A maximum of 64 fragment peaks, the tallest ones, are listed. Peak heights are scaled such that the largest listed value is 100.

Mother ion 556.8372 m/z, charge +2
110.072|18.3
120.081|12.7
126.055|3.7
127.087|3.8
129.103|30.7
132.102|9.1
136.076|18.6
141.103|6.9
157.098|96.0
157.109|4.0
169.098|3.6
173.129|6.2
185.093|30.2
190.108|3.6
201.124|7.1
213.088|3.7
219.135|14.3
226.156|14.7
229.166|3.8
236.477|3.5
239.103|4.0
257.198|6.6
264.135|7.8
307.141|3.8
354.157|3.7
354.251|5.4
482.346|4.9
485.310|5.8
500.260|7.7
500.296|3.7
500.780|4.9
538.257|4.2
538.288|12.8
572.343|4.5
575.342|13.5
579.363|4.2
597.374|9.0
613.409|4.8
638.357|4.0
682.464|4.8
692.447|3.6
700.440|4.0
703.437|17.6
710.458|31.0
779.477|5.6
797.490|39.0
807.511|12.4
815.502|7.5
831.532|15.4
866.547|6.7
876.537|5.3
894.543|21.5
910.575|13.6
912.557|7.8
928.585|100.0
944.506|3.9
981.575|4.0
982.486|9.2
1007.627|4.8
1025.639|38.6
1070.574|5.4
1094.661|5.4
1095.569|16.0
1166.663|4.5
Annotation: 132.102: y1 | 157.098: a2 | 185.093: b2 | 201.124: y2-H2O | 219.135: y2 | 226.156: int PK | 257.198: int KK | 264.135: b3-H2O | 354.251: int PKK | 482.346: int PKKK | 485.310: int KKDL | 575.342: y5 | 597.374: int PKKKD | 703.437: y6 | 710.458: int PKKKDL | 831.532: y7 | 866.547: a8 | 876.537: b8-H2O | 894.543: b8 | 910.575: y8-H2O | 928.585: y8 | 981.575: b9 | 1007.627: y9-H2O | 1025.639: y9
Peptide matches:
1. SPPKKKDLSL	near certain, 99%
Calculated monoisotopic mass: 1111.6601 Da
Bond coverage: 7 of 9
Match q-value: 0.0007
Protein: Stathmin (STMN1, P16949)
Taxon: Homo sapiens
Residues the ladder does not order: K6-L8

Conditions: The sample originates from Homo sapiens. The sample: material: lung tumor tissue; clinical group: non-small cell lung carcinoma; extract: MHC class I immunoprecipitation (W6/32), eluted peptides. Proteolytic digestion was not part of the sample preparation. Note that the instrument was orbitrap.